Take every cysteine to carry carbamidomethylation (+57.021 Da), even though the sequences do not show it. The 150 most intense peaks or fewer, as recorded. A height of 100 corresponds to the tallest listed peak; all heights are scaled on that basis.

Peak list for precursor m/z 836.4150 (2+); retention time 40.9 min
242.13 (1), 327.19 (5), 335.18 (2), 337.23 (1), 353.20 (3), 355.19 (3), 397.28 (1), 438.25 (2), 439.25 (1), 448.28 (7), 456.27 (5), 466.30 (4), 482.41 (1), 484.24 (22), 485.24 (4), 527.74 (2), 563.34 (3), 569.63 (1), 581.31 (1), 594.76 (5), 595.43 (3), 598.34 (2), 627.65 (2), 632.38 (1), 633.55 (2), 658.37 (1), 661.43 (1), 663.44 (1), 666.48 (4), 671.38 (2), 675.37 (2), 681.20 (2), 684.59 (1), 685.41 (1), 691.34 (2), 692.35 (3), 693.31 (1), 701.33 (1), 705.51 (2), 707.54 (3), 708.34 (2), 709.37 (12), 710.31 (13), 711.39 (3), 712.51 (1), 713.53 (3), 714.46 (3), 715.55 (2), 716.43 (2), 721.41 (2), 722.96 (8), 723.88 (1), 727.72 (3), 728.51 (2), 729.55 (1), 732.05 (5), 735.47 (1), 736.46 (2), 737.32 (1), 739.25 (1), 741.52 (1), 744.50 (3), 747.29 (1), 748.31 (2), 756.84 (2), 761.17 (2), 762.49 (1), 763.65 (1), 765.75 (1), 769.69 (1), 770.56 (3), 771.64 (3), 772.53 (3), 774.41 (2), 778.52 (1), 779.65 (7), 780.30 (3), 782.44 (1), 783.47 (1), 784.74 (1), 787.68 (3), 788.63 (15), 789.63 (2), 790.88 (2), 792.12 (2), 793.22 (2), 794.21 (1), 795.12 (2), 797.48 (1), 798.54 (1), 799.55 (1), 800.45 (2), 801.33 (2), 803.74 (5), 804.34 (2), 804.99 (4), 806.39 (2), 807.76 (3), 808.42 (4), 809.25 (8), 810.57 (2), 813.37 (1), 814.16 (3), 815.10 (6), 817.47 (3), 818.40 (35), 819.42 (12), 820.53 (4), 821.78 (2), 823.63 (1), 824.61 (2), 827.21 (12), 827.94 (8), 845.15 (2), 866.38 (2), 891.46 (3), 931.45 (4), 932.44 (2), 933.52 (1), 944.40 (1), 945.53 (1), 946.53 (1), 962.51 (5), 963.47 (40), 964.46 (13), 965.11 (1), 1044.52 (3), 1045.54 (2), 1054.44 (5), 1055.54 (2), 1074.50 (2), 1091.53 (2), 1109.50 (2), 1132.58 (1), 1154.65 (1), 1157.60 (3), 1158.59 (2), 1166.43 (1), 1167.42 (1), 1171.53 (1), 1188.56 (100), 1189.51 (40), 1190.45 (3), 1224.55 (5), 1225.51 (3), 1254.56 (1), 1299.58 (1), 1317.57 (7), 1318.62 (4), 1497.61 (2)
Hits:
  PSGLEPQPGVFDCLR - almost certain
Monoisotopic mass: 1670.8086 Da
Mass error: +4.1 ppm
Labelled peaks:
* 327.19 = a4
* 355.19 = b4
* 448.28 = y3
* 456.27 = a5
* 466.30 = b5-18
* 484.24 = b5
* 485.24 = b5 13C
* 594.76 = y10(2+)
* 709.37 = b7
* 710.31 = y5
* 711.39 = y5 13C
* 744.50 = y13(2+)
* 806.39 = b8
* 809.25 = y6
* 827.21 = precursor-18(2+)
* 962.51 = b10
* 963.47 = y8
* 964.46 = y8 13C
* 1109.50 = b11
* 1188.56 = y10
* 1189.51 = y10 13C
* 1224.55 = b12
* 1225.51 = b12 13C
* 1317.57 = y11
* 1318.62 = y11 13C

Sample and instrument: Experimental condition: run type: standard; material: synthetic tryptic peptide pool. How were the spectra acquired? On Orbitrap Fusion ETD, using CID. Fragment m/z values are accurate only to about 0.5. Source: synthetic peptides.